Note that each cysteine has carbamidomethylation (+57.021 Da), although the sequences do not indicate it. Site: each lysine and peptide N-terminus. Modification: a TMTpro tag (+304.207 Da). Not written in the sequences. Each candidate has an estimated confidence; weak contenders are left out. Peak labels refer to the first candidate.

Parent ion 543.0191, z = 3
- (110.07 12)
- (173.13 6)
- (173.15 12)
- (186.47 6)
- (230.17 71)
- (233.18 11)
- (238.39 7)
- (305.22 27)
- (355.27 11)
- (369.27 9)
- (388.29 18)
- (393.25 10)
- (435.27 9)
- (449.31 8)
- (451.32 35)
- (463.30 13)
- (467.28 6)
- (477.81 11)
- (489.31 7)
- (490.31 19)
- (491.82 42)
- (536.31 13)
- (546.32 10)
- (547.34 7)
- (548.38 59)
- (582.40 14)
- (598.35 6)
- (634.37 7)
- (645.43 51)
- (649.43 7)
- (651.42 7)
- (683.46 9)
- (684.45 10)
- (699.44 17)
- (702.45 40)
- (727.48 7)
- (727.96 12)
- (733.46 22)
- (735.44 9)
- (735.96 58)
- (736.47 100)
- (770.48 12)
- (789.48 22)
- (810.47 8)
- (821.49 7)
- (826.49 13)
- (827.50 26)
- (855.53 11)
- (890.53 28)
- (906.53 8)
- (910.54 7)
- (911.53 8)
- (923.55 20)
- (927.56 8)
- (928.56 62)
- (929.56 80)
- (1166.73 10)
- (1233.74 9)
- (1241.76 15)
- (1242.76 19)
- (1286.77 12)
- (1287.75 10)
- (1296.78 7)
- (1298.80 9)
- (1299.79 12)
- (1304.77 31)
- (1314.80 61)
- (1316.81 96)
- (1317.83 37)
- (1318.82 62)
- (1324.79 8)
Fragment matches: 451.32 y1 +K | 548.38 y2 +P | 645.43 y3 +P | 702.45 y4 +G | 789.48 y5 +S | 890.53 y6 +T | 369.27 b1²⁺ +K | 463.30 b3²⁺ +TS | 491.82 b4²⁺ +G | 305.22 whole tag
Hits:
1. KTSGPPK [99%]
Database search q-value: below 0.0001
Source protein: Cysteine-rich protein 2 (Crip2, Q9DCT8)
Position in protein: 102-108
Taxon: Mus musculus
Neutral mass: 1626.035 Da
Residues the ladder does not order: none

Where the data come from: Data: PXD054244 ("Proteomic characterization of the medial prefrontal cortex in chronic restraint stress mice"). Organism of origin: Mus musculus. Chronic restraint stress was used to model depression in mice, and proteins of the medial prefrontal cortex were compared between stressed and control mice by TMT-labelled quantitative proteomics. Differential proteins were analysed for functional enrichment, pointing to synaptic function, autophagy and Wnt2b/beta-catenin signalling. Sample details: material: medial prefrontal cortex. Cleavage enzyme: trypsin. Mass spectrometer: Orbitrap Fusion Lumos.